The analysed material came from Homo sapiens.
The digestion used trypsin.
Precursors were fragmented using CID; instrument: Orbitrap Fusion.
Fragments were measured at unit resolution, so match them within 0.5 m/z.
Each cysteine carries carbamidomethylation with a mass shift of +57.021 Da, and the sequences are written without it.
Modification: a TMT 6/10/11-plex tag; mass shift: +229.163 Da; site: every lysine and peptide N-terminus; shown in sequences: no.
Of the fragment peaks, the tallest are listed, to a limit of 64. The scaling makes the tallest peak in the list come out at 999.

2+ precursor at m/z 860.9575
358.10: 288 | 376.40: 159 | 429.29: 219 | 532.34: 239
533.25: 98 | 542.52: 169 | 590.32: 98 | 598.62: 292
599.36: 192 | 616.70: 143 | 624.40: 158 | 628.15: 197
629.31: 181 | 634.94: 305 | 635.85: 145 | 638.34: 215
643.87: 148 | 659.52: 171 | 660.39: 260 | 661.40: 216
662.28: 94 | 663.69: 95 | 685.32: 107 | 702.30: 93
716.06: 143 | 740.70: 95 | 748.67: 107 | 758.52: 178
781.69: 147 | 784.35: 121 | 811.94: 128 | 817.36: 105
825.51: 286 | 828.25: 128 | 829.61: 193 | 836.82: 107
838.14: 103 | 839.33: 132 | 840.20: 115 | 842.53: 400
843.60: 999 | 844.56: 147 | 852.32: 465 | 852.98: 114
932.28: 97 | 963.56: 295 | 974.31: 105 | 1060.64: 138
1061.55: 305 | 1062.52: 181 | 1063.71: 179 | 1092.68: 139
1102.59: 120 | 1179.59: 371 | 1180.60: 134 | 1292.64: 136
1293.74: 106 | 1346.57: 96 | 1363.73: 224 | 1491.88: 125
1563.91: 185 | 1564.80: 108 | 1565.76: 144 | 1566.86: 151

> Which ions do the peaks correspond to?
376.40	y(1)
963.56	y(6)
1092.68	y(7)
1179.59	y(8)
590.32	y(8) 2+
1292.64	y(9)
1363.73	y(10)
358.10	b(1)
429.29	b(2)
542.52	b(3)
758.52	b(5)
1102.59	b(8)
852.32	precursor-H2O 2+
1180.60	y(8) isotope
1293.74	y(9) isotope

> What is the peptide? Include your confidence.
{"QALSESQEENK": 0.99}

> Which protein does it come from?
Integrin alpha-2 (ITGA2, P17301), residues 911 to 921.

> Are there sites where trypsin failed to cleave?
It has none.

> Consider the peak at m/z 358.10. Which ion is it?
The peak at m/z 358.10 is the ion b(1), which here means the first residue (Q), charge 1+.

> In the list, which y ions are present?
y1, y6, y7, y8, y9 and y10.